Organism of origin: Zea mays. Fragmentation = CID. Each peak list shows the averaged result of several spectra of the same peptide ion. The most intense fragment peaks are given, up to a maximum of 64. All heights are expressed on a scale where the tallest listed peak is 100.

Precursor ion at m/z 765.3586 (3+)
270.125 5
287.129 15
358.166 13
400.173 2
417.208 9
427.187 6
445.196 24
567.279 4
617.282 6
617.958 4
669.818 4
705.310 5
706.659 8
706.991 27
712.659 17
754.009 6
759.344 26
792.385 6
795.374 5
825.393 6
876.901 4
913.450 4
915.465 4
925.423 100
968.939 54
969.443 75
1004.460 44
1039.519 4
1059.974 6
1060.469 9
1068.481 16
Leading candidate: GTQASPYYTVTHYTEFAETK (probable, 90%)
Mods: none; Theoretical neutral mass: 2293.0539 Da; Share of listed intensity explained: 84%; Order not fixed by the main ion series: G1-T2, Y8-V10, T11-Y13, T14-K20
Explained peaks:
m/z 287.129: b3
m/z 358.166: b4
m/z 417.208: a5
m/z 427.187: b5-H2O
m/z 445.196: b5
m/z 705.310: b7
m/z 712.659: y18^3
m/z 759.344: parent-H2O^3
m/z 795.374: y13^2
m/z 825.393: y7
m/z 876.901: y14^2
m/z 925.423: y15^2
m/z 968.939: y16^2
m/z 969.443: y16^2 isotope
m/z 1004.460: y17^2
m/z 1059.974: y18-NH3^2
m/z 1060.469: y18-NH3^2 isotope
m/z 1068.481: b10